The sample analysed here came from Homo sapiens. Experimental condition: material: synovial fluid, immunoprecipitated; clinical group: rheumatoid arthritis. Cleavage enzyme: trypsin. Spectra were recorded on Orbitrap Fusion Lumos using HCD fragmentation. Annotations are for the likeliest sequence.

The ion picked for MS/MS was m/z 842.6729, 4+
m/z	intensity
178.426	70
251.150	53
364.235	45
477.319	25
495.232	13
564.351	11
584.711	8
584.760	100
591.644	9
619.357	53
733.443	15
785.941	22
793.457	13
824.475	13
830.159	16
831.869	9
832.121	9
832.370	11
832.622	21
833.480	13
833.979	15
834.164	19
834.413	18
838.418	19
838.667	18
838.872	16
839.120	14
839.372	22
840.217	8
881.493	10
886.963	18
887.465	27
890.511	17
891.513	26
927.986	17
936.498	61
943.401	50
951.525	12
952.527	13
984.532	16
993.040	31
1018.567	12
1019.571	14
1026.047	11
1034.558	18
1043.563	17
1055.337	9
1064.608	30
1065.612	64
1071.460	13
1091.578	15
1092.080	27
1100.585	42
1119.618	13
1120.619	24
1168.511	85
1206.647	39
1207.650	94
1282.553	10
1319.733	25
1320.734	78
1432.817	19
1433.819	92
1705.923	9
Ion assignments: 495.232 is b4; 584.760 is y11 2+; 591.644 is b16 3+; 838.418 is prec-NH3 4+; 838.667 is prec-NH3 4+ 13C; 886.963 is b16 2+; 887.465 is b16 2+ 13C; 927.986 is b17-NH3 2+; 936.498 is b17 2+; 943.401 is y9; 984.532 is b18-NH3 2+; 993.040 is b18 2+; 1034.558 is b19-H2O 2+; 1043.563 is b19 2+; 1071.460 is y10; 1091.578 is b20-H2O 2+; 1092.080 is b20-NH3 2+; 1100.585 is b20 2+; 1168.511 is y11; 1282.553 is y12
Interpretation: QTHQPPAPNSLIRFNAVLTNPQGDYDTSTGK
Match confidence: 90%
Alternatives: n/a
Precursor mass error: +1.0 ppm
Share of listed intensity explained: 35%
Bonds covered: 8 of 30
Neutral mass: 3366.662 Da
Order taken from the database: Q1-Q4, P5-A16, G23-K31